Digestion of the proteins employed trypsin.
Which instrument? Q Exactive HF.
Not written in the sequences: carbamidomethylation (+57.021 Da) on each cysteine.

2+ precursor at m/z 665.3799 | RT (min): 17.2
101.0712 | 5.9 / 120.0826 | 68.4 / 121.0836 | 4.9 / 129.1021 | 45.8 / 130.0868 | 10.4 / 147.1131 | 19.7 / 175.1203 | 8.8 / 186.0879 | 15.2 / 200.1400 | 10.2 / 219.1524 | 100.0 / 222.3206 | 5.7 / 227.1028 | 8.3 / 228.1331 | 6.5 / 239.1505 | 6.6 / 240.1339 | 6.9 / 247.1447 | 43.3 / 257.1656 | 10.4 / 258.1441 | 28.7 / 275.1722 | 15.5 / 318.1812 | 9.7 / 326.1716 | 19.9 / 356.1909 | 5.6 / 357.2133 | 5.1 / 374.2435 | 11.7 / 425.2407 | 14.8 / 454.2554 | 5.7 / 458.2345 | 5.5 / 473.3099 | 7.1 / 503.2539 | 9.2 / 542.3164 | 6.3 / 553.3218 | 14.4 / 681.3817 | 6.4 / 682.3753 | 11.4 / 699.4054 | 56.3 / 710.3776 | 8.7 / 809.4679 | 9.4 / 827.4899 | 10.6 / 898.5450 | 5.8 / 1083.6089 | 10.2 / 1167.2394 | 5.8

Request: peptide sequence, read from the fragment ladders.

The neutral mass is 1328.745 Da for the 2+ precursor at m/z 665.3799.

y ions read from the C-terminal end; the starting point is water plus a proton (19.018):
y1 147.1131: +128.0953 = K
y2 275.1722: +128.0591 = Q
y3 374.2435: +99.0713 = V
y4 473.3099: +99.0664 = V
y6 699.4054: +226.0955 = tentatively E + P, order unknown
y7 827.4899: +128.0845 = K
y8 898.5450: +71.0551 = A
y10 1083.6089: +185.0639 = tentatively A + N, or G + Q, order unknown
MH+ exceeds the last y ion by 246.14, corresponding to tentatively F + V, order unknown

b series (read from the N-terminus; start 1.007, a proton):
b2 247.1447: +246.1374 = tentatively F + V, order unknown
b3 318.1812: +71.0365 = A
b5 503.2539: +185.0727 = tentatively A + N, or G + Q, order unknown

From b 318.1812, y 898.5450 and the neutral mass: 114.03 = N

From these steps alone: [246.1374]ANAK[226.0955]VVQK.

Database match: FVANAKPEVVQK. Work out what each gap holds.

The gap of 246.1374 is FV, calculated 246.137.
The gap of 226.0955 is PE, calculated 226.095.
Peptide mass: 1328.745 Da (calculated).

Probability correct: 99%
Interpreted peaks: 101.07 immonium Q, 120.08 immonium F, 129.10 y1-H2O, 130.09 y1-NH3, 147.11 y1, 186.09 internal-AN, 200.14 internal-AK, 219.15 a2, 227.10 internal-PE, 228.13 internal-VQ, 247.14 b2, 258.14 y2-NH3, 275.17 y2, 318.18 b3, 326.17 internal-PEV, 356.19 b7-NH3^2, 357.21 y3-NH3, 374.24 y3, 425.24 internal-PEVV, 473.31 y4, 503.25 b5, 542.32 y10^2, 681.38 y6-H2O, 682.38 y6-NH3, 699.41 y6, 827.49 y7, 898.55 y8, 1083.61 y10